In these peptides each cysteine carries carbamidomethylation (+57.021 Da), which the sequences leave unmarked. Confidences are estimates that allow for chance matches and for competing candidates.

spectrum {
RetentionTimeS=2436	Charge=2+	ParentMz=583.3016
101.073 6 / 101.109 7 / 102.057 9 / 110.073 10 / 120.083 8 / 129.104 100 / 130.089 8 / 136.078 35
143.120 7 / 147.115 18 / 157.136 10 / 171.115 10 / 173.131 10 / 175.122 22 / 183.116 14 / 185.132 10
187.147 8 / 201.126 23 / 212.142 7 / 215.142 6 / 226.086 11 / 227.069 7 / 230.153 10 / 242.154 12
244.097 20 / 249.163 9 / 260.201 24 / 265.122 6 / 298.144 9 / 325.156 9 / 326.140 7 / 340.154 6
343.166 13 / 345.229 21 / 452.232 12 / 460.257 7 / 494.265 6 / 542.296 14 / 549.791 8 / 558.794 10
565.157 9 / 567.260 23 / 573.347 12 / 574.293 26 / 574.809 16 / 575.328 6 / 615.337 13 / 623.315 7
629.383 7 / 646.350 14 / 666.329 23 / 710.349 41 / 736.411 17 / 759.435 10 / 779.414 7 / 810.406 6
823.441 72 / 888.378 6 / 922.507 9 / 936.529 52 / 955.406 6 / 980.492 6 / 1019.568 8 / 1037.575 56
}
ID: QDVLSM[Oxidation]TDLK
Confidence: very strong, 99%
Modifications: oxidation on M6
Calculated mass: 1164.5696 Da
Mass error: +16.3 ppm
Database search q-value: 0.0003
From protein: RNA helicase transcriptional accessory protein (tex, A0A1D2LP95)
Position in protein: 635-644
Protein's organism: Brochothrix thermosphacta
Precursor neutral mass: 1164.589 Da
Order taken from the database: Q1-D2, M6-D8
Fragment matches:
m/z 101.073: a1
m/z 101.109: K immonium
m/z 129.104: y1-H2O
m/z 130.089: y1-NH3
m/z 147.115: y1
m/z 226.086: b2-H2O
m/z 227.069: b2-NH3
m/z 244.097: b2
m/z 260.201: y2
m/z 325.156: b3-H2O
m/z 326.140: b3-NH3
m/z 343.166: b3
m/z 574.293: precursor-H2O++
m/z 623.315: y5
m/z 646.350: y6-CH4SO
m/z 710.349: y6
m/z 759.435: y7-CH4SO
m/z 823.441: y7
m/z 922.507: y8
Apparently also in the isolation window: KTISYLDAVR [z=2] - y1 175.122, b2 230.153, y3 345.229, y4 460.257, y5 573.347, y6 736.411, y8 936.529, y9 1037.575

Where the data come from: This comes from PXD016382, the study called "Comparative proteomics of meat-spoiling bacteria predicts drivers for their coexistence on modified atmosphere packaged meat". Experimental condition: material: bacterial cells; medium: meat simulation medium; time: exponential growth phase. Protein cleavage by trypsin. Instrument: Q Exactive HF-X; fragmentation: HCD.